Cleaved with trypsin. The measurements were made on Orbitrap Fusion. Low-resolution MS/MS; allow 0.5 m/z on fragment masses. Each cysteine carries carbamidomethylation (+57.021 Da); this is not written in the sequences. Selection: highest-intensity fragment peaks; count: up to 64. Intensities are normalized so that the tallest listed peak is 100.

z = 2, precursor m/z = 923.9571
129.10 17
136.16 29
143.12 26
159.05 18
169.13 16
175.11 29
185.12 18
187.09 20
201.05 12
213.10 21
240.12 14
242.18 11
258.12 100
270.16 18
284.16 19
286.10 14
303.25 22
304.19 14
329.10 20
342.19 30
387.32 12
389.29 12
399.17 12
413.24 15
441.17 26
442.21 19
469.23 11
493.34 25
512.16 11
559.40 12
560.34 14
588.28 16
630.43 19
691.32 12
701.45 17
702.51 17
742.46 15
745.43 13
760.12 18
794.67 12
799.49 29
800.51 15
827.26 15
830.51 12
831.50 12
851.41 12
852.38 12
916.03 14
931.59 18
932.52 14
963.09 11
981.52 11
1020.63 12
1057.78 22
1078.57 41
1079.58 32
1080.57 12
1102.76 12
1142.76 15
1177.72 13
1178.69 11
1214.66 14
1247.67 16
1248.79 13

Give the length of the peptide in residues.
The peptide has 18 residues.

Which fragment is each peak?
y3 389.29
y5 559.40
y6 630.43
y7 701.45
y8 830.51
y9 931.59
y10 1078.57
y11 1177.72
y14^2 760.12
b2 143.12
b3 258.12
b4 329.10
y1-18 129.10
b3-18 240.12
y10 13C 1079.58
y11 13C 1178.69

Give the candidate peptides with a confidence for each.
AADAPDEVFTEAAGLIEK (high, 99%)

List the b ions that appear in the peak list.
b2, b3 and b4.

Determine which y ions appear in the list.
y3, y5, y6, y7, y8, y9, y10, y11 and y14.

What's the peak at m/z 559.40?
The ion at m/z 559.40 is y5, corresponding to the last 5 residues (GLIEK), charge 1+.